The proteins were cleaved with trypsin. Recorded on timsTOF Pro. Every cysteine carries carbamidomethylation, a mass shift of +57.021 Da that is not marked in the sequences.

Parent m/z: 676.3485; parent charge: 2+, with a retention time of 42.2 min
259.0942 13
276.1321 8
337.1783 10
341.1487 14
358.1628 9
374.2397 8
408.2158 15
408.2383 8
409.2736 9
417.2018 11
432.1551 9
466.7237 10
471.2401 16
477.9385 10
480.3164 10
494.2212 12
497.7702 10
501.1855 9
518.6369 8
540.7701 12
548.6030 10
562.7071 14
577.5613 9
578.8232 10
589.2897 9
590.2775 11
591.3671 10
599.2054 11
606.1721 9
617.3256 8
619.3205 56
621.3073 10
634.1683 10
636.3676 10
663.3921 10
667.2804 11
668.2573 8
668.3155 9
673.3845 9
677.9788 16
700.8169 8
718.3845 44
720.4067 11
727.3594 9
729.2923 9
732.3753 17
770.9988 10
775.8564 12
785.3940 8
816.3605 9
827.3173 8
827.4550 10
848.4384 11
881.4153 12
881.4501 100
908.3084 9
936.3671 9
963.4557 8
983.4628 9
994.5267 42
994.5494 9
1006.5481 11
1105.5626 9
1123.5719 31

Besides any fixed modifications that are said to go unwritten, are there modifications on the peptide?
Modifications to report: none.

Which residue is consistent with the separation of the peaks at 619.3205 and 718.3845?
A residue mass of 99.0684, that of valine (V), matches the observed gap of 99.0640.

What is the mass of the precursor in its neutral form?
1350.682 Da, calculated as (m/z − 1.00728) × 2.

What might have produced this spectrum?
  EVELYVTEIEK	almost certain, 99%

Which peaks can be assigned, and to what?
471.2401	b4+
497.7702	y8++
619.3205	y5+
718.3845	y6+
881.4501	y7+
963.4557	b8+
994.5267	y8+
1105.5626	y9-H2O+
1123.5719	y9+

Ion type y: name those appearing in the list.
y5, y6, y7, y8 and y9.

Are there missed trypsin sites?
No missed sites.

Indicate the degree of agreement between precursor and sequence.
The calculated m/z equals 676.3532; accordingly, the error equals -7.0 ppm.